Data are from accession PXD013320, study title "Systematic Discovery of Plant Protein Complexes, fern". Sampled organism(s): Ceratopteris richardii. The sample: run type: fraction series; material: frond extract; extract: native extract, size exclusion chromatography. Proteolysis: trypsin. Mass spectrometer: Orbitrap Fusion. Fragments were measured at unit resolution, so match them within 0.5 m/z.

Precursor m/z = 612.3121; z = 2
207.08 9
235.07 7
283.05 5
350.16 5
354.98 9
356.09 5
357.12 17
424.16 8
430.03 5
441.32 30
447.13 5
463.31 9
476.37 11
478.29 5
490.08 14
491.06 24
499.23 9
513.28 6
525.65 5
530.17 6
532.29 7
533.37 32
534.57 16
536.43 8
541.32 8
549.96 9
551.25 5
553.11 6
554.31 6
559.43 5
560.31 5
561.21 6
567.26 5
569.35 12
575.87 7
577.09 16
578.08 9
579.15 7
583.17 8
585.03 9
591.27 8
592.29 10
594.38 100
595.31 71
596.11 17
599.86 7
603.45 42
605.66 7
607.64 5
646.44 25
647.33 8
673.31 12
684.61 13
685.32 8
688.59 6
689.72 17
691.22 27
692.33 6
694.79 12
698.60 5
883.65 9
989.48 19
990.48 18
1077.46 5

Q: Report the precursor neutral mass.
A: 1222.610 Da, i.e. (m/z − 1.00728) × 2.

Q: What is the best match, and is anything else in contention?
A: SFDDLLGSLEK
Confidence: high

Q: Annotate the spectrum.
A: 476.37 = y4, 533.37 = y5, 646.44 = y6, 989.48 = y9, 235.07 = b2, 350.16 = b3, 691.22 = b6, 1077.46 = b10, 447.13 = b4-H2O, 560.31 = b5-H2O, 673.31 = b6-H2O, 207.08 = a2, 603.45 = prec-H2O^2, 647.33 = y6+i, 692.33 = b6+i